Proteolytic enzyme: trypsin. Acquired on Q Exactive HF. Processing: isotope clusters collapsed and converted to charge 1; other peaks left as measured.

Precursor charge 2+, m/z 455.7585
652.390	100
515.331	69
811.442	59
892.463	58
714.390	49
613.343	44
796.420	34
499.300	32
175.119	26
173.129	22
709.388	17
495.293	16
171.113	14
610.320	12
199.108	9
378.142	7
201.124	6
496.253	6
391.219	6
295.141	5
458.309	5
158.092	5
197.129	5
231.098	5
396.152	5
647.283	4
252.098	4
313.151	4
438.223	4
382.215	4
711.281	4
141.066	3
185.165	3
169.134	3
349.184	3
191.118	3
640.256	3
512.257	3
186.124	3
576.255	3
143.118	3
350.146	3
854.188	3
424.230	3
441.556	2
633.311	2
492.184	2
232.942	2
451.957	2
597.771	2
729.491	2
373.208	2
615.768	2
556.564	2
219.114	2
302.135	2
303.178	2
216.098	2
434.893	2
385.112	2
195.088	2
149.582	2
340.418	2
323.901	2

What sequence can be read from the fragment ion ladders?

Taking the precursor at m/z 455.7585 with its charge of 2+, we get a neutral mass of 909.502 Da.

y ladder from the C-terminus, baseline water + proton = 19.018:
y1 175.119: +156.101 = R
y2 303.178: +128.059 = Q
y4 499.300: +196.122 = a gap (could be P + V, in either order)
y5 613.343: +114.043 = N
y6 714.390: +101.047 = T
y7 811.442: +97.052 = P
From the last y ion up to MH+: 99.07 = V

Putting the steps together: VPTN[196.122]QR. This is not a full sequence.

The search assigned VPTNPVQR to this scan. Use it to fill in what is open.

- PV: calculated 196.121, observed 196.122
Peptide mass: 909.503 Da (calculated).

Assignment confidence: 99%
Peak labels:
- y1-NH3+, 158.092
- a2+, 169.134
- y1+, 175.119
- b2+, 197.129
- internal PTN-H2O, 295.141
- y2+, 303.178
- internal PTN, 313.151
- y6-NH3++, 349.184
- y4+, 499.300
- y5+, 613.343
- y6+, 714.390
- y7+, 811.442